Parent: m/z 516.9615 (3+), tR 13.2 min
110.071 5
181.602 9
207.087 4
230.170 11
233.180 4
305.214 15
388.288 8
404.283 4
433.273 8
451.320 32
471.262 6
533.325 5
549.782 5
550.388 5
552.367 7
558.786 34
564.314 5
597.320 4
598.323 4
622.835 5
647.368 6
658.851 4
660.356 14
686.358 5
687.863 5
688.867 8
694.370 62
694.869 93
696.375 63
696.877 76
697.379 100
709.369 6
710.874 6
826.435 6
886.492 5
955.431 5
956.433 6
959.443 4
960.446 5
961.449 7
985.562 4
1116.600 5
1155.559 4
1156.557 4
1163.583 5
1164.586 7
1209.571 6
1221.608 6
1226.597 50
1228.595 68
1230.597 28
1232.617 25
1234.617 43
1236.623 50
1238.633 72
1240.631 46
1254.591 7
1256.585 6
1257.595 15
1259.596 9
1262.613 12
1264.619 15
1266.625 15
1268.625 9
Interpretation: [+304.2071]-QMVANVEK[+304.2071] with a sodium ion in place of a proton (+21.982 Da) (unlocalised), 0.25
Observed mass: 1547.863 Da
Annotation:
  451.320 y1
  886.492 y5
  985.562 y6
  1116.600 y7
  433.273 b1
  564.314 b2
  305.214 cleaved tag

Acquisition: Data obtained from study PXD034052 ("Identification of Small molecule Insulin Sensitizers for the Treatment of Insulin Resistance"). Sample origin: Mus musculus. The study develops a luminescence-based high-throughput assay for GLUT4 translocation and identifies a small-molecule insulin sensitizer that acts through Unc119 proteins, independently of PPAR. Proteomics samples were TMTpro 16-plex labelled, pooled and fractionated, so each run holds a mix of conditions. The sample: multiplex: pooled TMTpro-16plex channels of mixed experimental conditions. Digestion enzyme: trypsin. The instrument in this experiment was Orbitrap Eclipse; ions were fragmented by HCD.